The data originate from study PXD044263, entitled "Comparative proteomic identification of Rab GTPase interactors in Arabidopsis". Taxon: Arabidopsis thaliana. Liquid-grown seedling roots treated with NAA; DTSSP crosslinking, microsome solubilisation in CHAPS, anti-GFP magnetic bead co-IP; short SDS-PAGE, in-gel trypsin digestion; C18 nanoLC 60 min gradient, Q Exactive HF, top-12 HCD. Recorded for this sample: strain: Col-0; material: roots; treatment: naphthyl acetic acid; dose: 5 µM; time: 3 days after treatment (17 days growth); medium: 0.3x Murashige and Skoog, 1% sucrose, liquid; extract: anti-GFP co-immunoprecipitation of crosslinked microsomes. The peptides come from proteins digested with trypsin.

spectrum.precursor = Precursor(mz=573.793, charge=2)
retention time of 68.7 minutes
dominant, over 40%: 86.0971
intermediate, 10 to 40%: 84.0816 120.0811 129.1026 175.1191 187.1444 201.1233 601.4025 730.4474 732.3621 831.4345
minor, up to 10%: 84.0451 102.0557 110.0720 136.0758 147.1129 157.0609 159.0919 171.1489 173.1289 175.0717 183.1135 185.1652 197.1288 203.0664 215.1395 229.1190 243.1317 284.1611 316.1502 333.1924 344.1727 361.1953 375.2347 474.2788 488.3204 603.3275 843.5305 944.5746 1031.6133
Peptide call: SDLVEEIWR - almost certain
Modifications: none
Formula: C51H79N13O17
Monoisotopic mass: 1145.5717 Da
Share of listed intensity explained: 58%
Backbone bonds with an ion: 7 of 8
Precursor neutral mass: 1145.571 Da
Residues the ladder does not order: S1-D2
Peak annotations: 84.0451 (immonium E-H2O), 86.0971 (immonium L/I), 102.0557 (immonium E), 159.0919 (immonium W), 175.0717 (a2), 175.1191 (y1), 201.1233 (internal DL-CO), 203.0664 (b2), 215.1395 (internal EI-CO), 229.1190 (internal DL), 243.1317 (internal EI), 316.1502 (b3), 344.1727 (y2-NH3), 361.1953 (y2), 474.2788 (y3), 603.3275 (y4), 732.3621 (y5), 831.4345 (y6)